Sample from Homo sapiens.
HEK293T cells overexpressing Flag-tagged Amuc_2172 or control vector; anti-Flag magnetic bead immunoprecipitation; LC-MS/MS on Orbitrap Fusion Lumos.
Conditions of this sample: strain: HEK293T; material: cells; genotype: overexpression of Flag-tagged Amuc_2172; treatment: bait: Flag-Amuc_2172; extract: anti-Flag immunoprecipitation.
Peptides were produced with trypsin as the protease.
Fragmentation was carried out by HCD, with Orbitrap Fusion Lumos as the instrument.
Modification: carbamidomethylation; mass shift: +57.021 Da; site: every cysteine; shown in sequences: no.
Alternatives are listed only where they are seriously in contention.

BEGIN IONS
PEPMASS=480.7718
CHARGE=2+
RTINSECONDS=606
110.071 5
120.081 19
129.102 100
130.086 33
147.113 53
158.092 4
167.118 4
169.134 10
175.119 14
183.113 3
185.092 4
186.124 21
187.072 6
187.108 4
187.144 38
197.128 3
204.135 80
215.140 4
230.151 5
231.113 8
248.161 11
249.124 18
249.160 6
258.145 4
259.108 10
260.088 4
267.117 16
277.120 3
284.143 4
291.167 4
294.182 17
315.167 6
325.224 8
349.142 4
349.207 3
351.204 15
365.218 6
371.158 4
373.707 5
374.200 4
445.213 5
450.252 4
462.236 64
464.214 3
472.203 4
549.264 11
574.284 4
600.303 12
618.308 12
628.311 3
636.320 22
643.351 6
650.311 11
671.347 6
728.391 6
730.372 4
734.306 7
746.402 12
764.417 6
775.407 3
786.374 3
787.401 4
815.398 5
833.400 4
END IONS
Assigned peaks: 147.113: y1, 248.161: y2, 349.207: y3, 450.252: y4, 618.308: y6, 746.402: y7, 373.707: y7(2+), 215.140: b2, 129.102: y1-18, 130.086: y1-17, 230.151: y2-18, 600.303: y6-18, 728.391: y7-18, 197.128: b2-18, 325.224: b3-18, 187.144: a2, 371.158: internal-GE[Dehydrated]TT
Match: TLKGE[Dehydrated]TTTK (confidence 75%); TLKGET[Dehydrated]TTK (confidence 10%)
Localization is not certain.
Protein: Immunoglobulin G-binding protein G (spg, P06654) | Position in protein: 307-315 | Species: Streptococcus sp. | Precursor neutral mass: 959.529 Da